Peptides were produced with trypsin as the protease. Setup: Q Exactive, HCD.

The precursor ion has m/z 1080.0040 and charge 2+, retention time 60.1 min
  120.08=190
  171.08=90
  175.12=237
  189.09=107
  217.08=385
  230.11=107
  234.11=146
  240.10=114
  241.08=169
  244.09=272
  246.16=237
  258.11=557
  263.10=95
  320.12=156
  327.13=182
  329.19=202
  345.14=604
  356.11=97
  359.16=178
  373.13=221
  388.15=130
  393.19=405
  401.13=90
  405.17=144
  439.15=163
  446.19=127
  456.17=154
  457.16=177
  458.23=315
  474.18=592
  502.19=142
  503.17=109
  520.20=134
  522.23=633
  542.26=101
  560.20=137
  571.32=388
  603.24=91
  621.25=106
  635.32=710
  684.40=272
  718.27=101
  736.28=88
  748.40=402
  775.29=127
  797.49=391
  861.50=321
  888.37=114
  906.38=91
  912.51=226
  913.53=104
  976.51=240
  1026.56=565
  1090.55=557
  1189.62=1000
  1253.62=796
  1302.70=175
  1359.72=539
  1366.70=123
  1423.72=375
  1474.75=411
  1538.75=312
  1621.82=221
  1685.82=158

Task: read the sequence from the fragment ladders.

Since the precursor at m/z 1080.0040 has charge 2+, its neutral mass is 2157.993 Da.

y series, read from the C-terminus, beginning at water plus a proton (19.018):
y1 175.12: +156.10 = R
y2 246.16: +71.04 = A
y3 393.19: +147.03 = M(+15.99)
y4 522.23: +129.04 = E
y5 635.32: +113.09 = L/I
y6 748.40: +113.08 = L/I
y8 976.51: +228.11 = a mass that would fit D + L/I, or E + V, or M + P
y9 1090.55: +114.04 = N
y10 1253.62: +163.07 = Y
y11 1366.70: +113.08 = L/I
y12 1423.72: +57.02 = G
y13 1538.75: +115.03 = D
y14 1685.82: +147.07 = F
Whole peptide (MH+) minus the last y ion: 473.18 = a stretch that the mass alone does not identify

b series, reading in from the N-terminus, initial value a proton (1.007):
b2 217.08: +216.07 = a mass that would fit D + T, or E + S
b3 345.14: +128.06 = Q
b4 474.18: +129.04 = E
b5 621.25: +147.07 = F
b6 736.28: +115.03 = D
b8 906.38: +170.10 = a mass that would fit A + V, or G + L/I

Partial sequence: {216.07}QEFDGLYN{228.11}LLEM[Oxidation]AR. Any L could be I.

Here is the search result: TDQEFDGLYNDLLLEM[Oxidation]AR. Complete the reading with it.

- TD: calculated 216.075, observed 216.07
- DL: calculated 228.111, observed 228.11
The peptide's calculated mass is 2157.989 Da.

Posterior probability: 0.99
Annotation:
F immonium	120.08
y1	175.12
a2	189.09
b2	217.08
internal-QE-CO	230.11
internal-QE-H2O	240.10
internal-DQ	244.09
y2	246.16
internal-QE	258.11
internal-FD	263.10
internal-FDG	320.12
b3-H2O	327.13
y3-CH4SO	329.19
b3	345.14
internal-DQE	373.13
y3	393.19
a4	446.19
b4-H2O	456.17
y4-CH4SO	458.23
b4	474.18
internal-DQEF	520.20
y4	522.23
y5-CH4SO	571.32
b5-H2O	603.24
b5	621.25
y5	635.32
y6-CH4SO	684.40
b6-H2O	718.27
b6	736.28
y6	748.40
b7-H2O	775.29
y7-CH4SO	797.49
b8-H2O	888.37
b8	906.38
y8-CH4SO	912.51
y8	976.51
y9-CH4SO	1026.56
y9	1090.55
y10-CH4SO	1189.62
y10	1253.62
y11-CH4SO	1302.70
y12-CH4SO	1359.72
y11	1366.70
y12	1423.72
y13-CH4SO	1474.75
y13	1538.75
y14-CH4SO	1621.82
y14	1685.82